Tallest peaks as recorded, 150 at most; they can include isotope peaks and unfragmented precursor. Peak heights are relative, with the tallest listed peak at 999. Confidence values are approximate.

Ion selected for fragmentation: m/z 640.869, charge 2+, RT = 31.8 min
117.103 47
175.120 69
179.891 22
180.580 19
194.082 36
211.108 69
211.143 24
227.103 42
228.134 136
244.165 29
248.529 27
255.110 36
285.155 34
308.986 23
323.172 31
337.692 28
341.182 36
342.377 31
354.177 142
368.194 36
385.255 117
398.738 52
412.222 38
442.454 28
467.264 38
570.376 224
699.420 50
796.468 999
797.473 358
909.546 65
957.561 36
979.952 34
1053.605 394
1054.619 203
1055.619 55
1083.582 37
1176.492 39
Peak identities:
m/z 175.120: y1
m/z 385.255: y3
m/z 570.376: y5
m/z 699.420: y6
m/z 796.468: y7
m/z 398.738: y7^2
m/z 909.546: y8
m/z 1053.605: y10
m/z 228.134: b2
m/z 285.155: b3
m/z 211.108: b2-NH3
m/z 354.177: b4-H2O
m/z 467.264: b5-H2O
m/z 211.143: IP internal
m/z 227.103: PE internal
m/z 412.222: PEGK internal
m/z 797.473: y7 M+1
Interpretation: VQGSIPEGKPLR (very high, 99%)
Modified residues: none
Molecular formula: C56H97N17O17
Matched intensity: 77%
Backbone bonds with an ion: 8 of 11
Protein match: Arf-GAP domain and FG repeat-containing protein 2 (AGFG2, O95081)
Residues: 165-176

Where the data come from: The biological source of the sample is Homo sapiens. Fragmentation | HCD.